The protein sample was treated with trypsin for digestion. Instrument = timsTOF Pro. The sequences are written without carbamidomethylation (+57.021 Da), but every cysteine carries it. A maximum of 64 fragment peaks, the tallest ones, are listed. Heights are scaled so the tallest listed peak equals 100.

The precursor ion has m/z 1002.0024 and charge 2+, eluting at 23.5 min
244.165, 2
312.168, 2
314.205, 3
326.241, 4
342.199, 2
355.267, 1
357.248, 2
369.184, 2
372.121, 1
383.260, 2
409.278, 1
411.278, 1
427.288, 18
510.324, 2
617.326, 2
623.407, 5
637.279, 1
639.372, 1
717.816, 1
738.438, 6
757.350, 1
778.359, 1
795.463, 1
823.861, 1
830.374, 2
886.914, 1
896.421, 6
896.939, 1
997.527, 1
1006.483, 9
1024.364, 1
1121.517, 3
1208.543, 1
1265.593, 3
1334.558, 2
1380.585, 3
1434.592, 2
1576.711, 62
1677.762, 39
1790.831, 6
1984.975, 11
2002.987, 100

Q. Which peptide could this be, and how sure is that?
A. LVITPVDGSDPYEEMIPK (confident)

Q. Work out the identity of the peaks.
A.
* 2002.987 = prec
* 1576.711 = y14
* 1677.762 = y15
* 427.288 = b4
* 1006.483 = y8
* 1790.831 = y16
* 738.438 = b7
* 623.407 = b6
* 326.241 = b3
* 314.205 = VIT internal
* 1121.517 = y9
* 1380.585 = y12
* 617.326 = y5
* 357.248 = y3
* 244.165 = y2
* 830.374 = y15-H2O^2
* 997.527 = b10
* 795.463 = b8
* 1208.543 = y10
* 886.914 = y16-H2O^2
* 409.278 = b4-H2O

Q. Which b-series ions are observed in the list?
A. b3, b4, b6, b7, b8 and b10.